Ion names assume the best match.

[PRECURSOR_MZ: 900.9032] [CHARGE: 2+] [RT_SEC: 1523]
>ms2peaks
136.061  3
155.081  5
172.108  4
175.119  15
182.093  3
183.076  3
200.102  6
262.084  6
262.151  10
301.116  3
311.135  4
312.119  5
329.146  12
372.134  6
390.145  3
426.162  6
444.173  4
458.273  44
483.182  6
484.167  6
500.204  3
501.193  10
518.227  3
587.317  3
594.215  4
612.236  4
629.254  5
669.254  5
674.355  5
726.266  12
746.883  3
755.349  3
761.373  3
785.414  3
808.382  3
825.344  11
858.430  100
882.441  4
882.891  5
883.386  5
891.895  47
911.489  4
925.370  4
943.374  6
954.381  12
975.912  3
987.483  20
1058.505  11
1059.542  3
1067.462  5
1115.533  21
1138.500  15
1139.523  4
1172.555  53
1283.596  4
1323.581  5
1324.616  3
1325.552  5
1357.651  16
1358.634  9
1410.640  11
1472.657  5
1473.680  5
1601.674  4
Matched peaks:
y1 +R 175.119
y2 +S 262.151
y4 +PV 458.273
y5 +E 587.317
y6 +S 674.355
y7 +S 761.373
y8 +P 858.430
y9 +E 987.483
y10 +A 1058.505
y11 +G 1115.533
y12 +G 1172.555
y14 +GQ 1357.651
y15 +D 1472.657
b2 +QA 200.102
b3 +E 329.146
b4 +D 444.173
b5 +G 501.193
b6 +Q 629.254
b10 943.374
y13-NH3 1283.596
b2-H2O 182.093
b2-NH3 183.076
b3-H2O 311.135
b3-NH3 312.119
b4-H2O 426.162
b5-H2O 483.182
b5-NH3 484.167
b7-NH3 669.254
b8-NH3 726.266
b10-H2O 925.370
a2 172.108
precursor-H2O^2 891.895
DGQ internal 301.116
Proposed peptide: QAEDGQGGAEPSSEPVSR, probability 0.99
Modified residues: none; Precursor mass error: -0.2 ppm; Cleavages seen: 15 of 17; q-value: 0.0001; Precursor neutral mass: 1799.792 Da; Order not fixed by the main ion series: Q1-A2, P15-V16
Likely interfering peptide: C[Carbamidomethyl]TQSGGAAIEGTDTSC[Carbamidomethyl]GK, charge 2, m/z 900.38; its peaks: b2 262.084, b3 390.145, y8 825.344, y9 954.381, y10 1067.462, y11 1138.500, y14 1323.581

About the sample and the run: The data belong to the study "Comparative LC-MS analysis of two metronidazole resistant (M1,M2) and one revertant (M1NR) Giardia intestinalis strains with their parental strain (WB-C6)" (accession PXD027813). Material from Giardia lamblia ATCC 50803 was analysed. The sample: material: trophozoite cells; medium: TYI-S-33; strain: WB-C6; genotype: parental, metronidazole sensitive. Digestion: trypsin. Fragment spectra were generated by HCD and measured on Q Exactive Plus.